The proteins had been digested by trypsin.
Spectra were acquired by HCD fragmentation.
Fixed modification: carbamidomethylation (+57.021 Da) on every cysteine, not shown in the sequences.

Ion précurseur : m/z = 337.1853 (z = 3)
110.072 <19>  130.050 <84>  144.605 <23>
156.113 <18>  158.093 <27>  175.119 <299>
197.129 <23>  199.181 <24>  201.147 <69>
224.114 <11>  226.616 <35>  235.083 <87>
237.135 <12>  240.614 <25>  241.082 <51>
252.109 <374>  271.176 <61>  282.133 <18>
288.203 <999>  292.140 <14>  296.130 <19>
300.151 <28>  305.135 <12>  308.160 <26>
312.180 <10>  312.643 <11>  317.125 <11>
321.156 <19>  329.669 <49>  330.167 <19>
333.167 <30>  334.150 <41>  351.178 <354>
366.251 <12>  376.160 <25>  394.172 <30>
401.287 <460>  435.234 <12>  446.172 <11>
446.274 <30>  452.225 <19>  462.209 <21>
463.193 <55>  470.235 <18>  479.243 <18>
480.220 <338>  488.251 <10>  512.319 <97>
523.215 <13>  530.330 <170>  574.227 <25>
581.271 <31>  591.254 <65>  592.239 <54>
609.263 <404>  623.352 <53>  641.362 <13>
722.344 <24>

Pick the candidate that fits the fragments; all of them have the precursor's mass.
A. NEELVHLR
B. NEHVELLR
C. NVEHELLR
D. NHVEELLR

D. Matches among the b and y ions: 4 for A, 11 for B, 11 for C and 13 for D.

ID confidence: secure, 99%
Peak labels: [(175.119, "y1"), (288.203, "y2"), (144.605, "y2(2+)"), (401.287, "y3"), (201.147, "y3(2+)"), (530.330, "y4"), (252.109, "b2"), (351.178, "b3"), (480.220, "b4"), (240.614, "b4(2+)"), (609.263, "b5"), (305.135, "b5(2+)"), (722.344, "b6"), (158.093, "y1-NH3"), (271.176, "y2-NH3"), (512.319, "y4-H2O"), (641.362, "y5-H2O"), (235.083, "b2-NH3"), (333.167, "b3-H2O"), (334.150, "b3-NH3"), (462.209, "b4-H2O"), (463.193, "b4-NH3"), (591.254, "b5-H2O"), (592.239, "b5-NH3"), (296.130, "b5-H2O(2+)"), (224.114, "a2"), (452.225, "a4"), (581.271, "a5"), (237.135, "internal-HV"), (110.072, "Imm-H")]